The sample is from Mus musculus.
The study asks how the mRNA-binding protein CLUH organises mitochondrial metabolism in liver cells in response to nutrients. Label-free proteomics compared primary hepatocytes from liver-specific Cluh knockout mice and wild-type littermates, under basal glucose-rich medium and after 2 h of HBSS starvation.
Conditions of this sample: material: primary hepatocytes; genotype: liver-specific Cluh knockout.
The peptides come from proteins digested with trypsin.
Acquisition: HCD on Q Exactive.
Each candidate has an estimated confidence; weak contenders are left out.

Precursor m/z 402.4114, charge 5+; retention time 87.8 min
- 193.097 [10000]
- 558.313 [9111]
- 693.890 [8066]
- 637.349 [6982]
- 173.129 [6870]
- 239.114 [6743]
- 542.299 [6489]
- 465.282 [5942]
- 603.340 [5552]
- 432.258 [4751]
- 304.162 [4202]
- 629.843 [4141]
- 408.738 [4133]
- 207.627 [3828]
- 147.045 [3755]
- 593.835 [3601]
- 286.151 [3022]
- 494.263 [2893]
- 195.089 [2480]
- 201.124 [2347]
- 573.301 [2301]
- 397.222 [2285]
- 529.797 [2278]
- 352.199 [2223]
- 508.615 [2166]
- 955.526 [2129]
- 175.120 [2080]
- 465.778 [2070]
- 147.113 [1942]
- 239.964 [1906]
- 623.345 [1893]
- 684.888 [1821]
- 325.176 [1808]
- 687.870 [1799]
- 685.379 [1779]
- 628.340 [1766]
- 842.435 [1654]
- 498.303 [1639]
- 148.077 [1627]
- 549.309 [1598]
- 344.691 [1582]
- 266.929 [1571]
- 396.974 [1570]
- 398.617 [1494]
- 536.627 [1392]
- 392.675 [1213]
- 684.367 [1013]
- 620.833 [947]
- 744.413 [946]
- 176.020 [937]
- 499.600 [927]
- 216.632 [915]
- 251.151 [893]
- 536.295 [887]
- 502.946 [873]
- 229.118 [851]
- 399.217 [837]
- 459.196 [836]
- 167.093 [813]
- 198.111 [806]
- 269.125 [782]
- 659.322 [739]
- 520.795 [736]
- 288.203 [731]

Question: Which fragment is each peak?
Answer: 147.113 (y1) | 432.258 (y3) | 216.632 (y3²⁺) | 352.199 (y5²⁺) | 408.738 (y6²⁺) | 465.282 (y7²⁺) | 558.313 (y9²⁺) | 593.835 (y10²⁺) | 637.349 (y11²⁺) | 693.890 (y12²⁺) | 508.615 (y13³⁺) | 542.299 (y14³⁺) | 207.627 (y3-H2O²⁺) | 685.379 (y5-H2O) | 520.795 (y8-H2O²⁺) | 549.309 (y9-H2O²⁺) | 628.340 (y11-H2O²⁺) | 684.888 (y12-H2O²⁺) | 193.097 (a2) | 173.129 (internal LS-CO) | 201.124 (internal LS) | 239.114 (internal TH) | 251.151 (internal HL) | 286.151 (internal ER) | 459.196 (internal GYTH) | 498.303 (internal LLRD)

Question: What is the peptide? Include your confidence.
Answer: YGYTHLSAGELLRDERK
Probability correct: 0.99
Next best: none

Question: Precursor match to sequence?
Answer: Using the theoretical m/z of 402.4108, one obtains an error of +1.6 ppm.

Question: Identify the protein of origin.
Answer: UMP-CMP kinase (Cmpk1, Q9DBP5), residues 27 to 43.

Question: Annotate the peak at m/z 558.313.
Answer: m/z 558.313 is identified as y9²⁺, representing the last 9 residues (GELLRDERK), charge 2+.